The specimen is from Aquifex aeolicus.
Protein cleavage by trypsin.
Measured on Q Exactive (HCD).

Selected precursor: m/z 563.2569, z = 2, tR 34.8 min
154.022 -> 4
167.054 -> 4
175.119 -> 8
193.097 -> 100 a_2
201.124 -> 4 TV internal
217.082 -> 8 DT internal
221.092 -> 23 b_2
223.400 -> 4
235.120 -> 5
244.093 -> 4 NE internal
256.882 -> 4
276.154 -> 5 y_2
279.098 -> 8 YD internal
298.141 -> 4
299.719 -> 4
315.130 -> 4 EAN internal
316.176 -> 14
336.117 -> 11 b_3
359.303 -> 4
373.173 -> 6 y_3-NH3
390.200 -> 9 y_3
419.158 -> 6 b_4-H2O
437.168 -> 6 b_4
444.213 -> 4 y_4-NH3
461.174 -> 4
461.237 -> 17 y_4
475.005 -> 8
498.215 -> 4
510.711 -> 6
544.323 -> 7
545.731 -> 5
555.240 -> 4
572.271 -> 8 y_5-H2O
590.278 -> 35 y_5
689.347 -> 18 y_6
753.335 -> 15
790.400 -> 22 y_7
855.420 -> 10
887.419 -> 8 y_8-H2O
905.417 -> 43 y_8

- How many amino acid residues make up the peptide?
  Length: 10 residues.

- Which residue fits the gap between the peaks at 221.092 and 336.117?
  Measured gap 115.025 versus residue mass 115.027: a match to aspartate (D).

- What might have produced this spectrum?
  1) GYDTVEANEK (0.99)

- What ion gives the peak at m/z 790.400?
  For m/z 790.400, the assignment is y_7: the last 7 residues (TVEANEK), charge 1+.